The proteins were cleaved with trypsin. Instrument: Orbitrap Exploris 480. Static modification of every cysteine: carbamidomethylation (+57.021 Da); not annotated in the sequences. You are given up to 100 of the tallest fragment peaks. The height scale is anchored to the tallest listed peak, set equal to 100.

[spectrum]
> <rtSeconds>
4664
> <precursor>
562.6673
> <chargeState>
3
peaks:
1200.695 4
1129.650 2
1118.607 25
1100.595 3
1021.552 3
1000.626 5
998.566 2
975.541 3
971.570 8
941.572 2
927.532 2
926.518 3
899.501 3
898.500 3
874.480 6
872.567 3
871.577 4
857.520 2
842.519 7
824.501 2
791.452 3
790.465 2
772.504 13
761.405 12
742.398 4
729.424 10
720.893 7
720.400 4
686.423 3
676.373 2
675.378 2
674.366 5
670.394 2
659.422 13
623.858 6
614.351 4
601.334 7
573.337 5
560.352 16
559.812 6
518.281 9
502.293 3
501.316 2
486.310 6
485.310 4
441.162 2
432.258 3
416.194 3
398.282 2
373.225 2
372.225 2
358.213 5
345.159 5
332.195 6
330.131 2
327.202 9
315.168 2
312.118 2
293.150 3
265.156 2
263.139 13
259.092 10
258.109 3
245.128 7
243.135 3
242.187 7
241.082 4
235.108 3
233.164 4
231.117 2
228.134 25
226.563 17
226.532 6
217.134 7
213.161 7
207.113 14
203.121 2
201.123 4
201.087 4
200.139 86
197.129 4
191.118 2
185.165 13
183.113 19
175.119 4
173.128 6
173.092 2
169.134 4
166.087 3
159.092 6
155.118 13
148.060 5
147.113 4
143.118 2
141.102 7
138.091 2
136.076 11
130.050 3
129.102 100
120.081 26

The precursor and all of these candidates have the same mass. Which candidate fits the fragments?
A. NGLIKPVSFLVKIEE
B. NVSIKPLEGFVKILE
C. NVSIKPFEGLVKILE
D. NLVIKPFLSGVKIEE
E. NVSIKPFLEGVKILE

Answer: D

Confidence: 0.99
Annotation: 200.14 = a2 | 120.08 = imm(F) | 228.13 = b2 | 1118.61 = y10 | 761.41 = y7 | 259.09 = y2-H2O | 327.20 = b3 | 518.28 = y4 | 601.33 = int. PFLSGV | 874.48 = y8 | 623.86 = y11^2 | 486.31 = int. IKPF | 559.81 = y10^2 | 148.06 = y1 | 674.37 = y6 | 358.21 = int. PFL | 130.05 = y1-H2O | 1100.60 = y10-H2O | 1021.55 = y9 | 373.23 = int. KPF | 372.23 = int. SGVK
Looks chimeric with: NLQEAEEVLVGSLRK, 3+, precursor 562.31. Ions: 147.11 = y1 | 560.35 = y5 | 659.42 = y6 | 772.50 = y7 | 871.58 = y8 | 1129.65 = y10 | 1200.70 = y11